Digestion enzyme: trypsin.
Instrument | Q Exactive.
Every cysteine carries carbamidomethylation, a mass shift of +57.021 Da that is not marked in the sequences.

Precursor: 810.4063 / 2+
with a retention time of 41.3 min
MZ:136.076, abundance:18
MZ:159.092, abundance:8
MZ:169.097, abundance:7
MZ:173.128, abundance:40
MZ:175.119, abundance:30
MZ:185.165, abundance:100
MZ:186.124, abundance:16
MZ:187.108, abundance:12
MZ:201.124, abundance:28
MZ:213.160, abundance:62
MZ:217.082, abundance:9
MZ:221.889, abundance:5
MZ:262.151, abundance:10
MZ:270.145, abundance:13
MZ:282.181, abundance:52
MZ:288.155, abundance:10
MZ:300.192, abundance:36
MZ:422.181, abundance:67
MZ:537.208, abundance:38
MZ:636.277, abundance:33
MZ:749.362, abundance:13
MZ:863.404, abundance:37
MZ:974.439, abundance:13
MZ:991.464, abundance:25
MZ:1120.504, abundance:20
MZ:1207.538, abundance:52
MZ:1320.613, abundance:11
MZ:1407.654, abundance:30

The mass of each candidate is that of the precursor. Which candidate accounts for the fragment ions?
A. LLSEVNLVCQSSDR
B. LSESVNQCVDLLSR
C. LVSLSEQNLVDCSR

C, LVSLSEQNLVDCSR. Compare the matched b and y ions: 1 for A, 3 for B and 14 for C.

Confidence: 99%
Interpreted peaks: 175.119 is y1 | 262.151 is y2 | 422.181 is y3 | 537.208 is y4 | 636.277 is y5 | 749.362 is y6 | 863.404 is y7 | 991.464 is y8 | 1120.504 is y9 | 1207.538 is y10 | 1320.613 is y11 | 1407.654 is y12 | 213.160 is b2 | 300.192 is b3 | 974.439 is y8-NH3 | 282.181 is b3-H2O | 185.165 is a2 | 169.097 is int. VS-H2O | 173.128 is int. SL-CO | 187.108 is int. VS | 201.124 is int. SL | 217.082 is int. SE | 270.145 is int. SLS-H2O | 288.155 is int. SLS